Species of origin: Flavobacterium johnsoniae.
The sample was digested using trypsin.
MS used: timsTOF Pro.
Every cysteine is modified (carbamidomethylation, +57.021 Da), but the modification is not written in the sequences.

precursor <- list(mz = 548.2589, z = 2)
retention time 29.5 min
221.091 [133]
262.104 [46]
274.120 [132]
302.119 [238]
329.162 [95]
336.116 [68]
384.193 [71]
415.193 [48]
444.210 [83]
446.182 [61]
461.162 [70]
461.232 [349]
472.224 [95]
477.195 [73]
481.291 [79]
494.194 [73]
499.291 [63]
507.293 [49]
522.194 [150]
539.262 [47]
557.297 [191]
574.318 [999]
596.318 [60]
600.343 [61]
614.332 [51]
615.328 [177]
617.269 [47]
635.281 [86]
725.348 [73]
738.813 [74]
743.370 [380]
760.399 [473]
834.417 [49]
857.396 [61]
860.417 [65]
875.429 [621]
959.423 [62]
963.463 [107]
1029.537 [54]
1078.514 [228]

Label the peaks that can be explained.
262.104 [y2], 461.232 [y4], 574.318 [y5], 760.399 [y6], 875.429 [y7], 221.091 [b2], 336.116 [b3], 522.194 [b4], 635.281 [b5], 834.417 [b7], 963.463 [b8], 444.210 [y4-NH3], 557.297 [y5-NH3], 743.370 [y6-NH3], 617.269 [b5-H2O], 539.262 [precursor-H2O++]

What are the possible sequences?
- GYDWIKAEN (secure)

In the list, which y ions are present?
y2, y4, y5, y6 and y7.

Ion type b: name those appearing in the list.
b2, b3, b4, b5, b7 and b8.